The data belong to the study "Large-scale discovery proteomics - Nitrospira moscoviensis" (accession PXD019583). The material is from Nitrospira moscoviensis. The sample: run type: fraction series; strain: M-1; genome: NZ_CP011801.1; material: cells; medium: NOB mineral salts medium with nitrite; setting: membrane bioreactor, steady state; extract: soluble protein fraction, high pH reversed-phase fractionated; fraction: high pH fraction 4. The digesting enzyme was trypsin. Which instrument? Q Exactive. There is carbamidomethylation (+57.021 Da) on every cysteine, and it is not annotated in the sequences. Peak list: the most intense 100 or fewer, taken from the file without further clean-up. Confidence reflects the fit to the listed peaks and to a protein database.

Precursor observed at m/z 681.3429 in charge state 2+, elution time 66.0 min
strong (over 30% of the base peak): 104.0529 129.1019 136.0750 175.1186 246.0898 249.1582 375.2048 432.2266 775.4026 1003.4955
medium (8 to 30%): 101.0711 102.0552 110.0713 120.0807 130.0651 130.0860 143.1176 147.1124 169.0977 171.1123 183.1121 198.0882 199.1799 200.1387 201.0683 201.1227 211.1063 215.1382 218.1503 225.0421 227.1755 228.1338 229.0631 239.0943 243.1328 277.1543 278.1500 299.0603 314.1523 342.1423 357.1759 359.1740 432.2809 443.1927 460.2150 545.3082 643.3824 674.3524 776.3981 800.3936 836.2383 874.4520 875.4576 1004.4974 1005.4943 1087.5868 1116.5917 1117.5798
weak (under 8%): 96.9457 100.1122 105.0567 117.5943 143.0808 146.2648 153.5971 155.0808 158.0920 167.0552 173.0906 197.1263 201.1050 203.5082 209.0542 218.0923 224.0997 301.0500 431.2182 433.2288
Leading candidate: MNLEVTELGPMK
Estimated probability: 99%
Chemical formula: C58H100N14O19S2 | Calculated mass: 1360.6731 Da | Intensity explained: 40% | Protein: Trigger factor (tig, A0A0K2G6S9) | Protein positions: 3-14 | Residues whose order the peaks leave open: M1-N2, E4-V5
Annotated peaks: 102.0552 E immonium, 104.0529 M immonium, 105.0567 M immonium iso1, 129.1019 y(1)-H2O, 130.0860 y(1)-NH3, 147.1124 y(1), 218.0923 a(2), 229.0631 b(2)-NH3, 246.0898 b(2), 278.1500 y(2), 357.1759 int. NLE, 359.1740 b(3), 375.2048 y(3), 432.2266 y(4), 433.2288 y(4) iso1, 545.3082 y(5), 674.3524 y(6), 775.4026 y(7), 1116.5917 y(10)